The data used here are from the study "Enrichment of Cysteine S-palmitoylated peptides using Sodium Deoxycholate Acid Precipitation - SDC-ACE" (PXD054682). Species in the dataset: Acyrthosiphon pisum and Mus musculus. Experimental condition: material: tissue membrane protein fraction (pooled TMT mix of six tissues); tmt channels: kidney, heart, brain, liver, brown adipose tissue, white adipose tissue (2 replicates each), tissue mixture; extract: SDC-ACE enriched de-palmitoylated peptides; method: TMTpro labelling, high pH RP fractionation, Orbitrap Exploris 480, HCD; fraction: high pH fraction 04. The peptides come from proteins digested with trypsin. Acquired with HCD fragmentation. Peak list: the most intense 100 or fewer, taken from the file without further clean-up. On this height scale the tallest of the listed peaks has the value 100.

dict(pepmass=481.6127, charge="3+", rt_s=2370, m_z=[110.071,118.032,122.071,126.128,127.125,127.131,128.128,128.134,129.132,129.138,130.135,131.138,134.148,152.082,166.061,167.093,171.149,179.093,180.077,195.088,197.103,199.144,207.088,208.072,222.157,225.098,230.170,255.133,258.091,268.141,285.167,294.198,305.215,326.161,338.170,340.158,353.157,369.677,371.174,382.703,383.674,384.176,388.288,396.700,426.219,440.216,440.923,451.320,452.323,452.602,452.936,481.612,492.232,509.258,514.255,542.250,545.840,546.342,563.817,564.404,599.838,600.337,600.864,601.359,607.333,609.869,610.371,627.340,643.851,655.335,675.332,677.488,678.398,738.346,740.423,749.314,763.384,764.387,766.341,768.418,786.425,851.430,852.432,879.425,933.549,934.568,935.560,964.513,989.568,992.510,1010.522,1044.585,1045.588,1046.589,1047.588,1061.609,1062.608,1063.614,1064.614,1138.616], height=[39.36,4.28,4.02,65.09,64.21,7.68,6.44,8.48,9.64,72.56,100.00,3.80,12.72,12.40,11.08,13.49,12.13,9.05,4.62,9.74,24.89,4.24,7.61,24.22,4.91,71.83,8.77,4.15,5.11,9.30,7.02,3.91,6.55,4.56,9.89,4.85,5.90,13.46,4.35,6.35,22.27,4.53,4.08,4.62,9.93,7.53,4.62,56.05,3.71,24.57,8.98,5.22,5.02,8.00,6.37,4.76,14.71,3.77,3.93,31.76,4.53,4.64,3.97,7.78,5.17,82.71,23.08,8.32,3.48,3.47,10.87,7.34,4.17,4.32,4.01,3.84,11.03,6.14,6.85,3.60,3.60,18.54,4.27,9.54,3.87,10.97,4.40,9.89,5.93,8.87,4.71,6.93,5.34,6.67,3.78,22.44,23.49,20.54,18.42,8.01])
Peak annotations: 130.135 (tag reporter), 129.138 (tag reporter), 126.128 (tag reporter), 127.125 (tag reporter), 451.320 (y1), 564.404 (y2), 851.430 (a5), 134.148 (tag reporter), 964.513 (a6), 129.132 (tag reporter), 879.425 (b5), 992.510 (b6), 128.134 (tag reporter), 127.131 (tag reporter), 677.488 (y3), 766.341 (b4), 305.215 (whole tag), 128.128 (tag reporter), 481.612 (prec+++), 738.346 (a4), 852.432 (a5 13C), 131.138 (tag reporter), 452.323 (y1 13C)
Match: [+304.2071]-GDEC[+57.0215]ILK[+304.2071] - fairly confident
Modified residues: a TMTpro tag on the N-terminus, carbamidomethylation on C4 and a TMTpro tag on K7
Calculated mass: 1441.8096 Da
Bond coverage: 3 of 6
Stretches of unproven order: G1-C4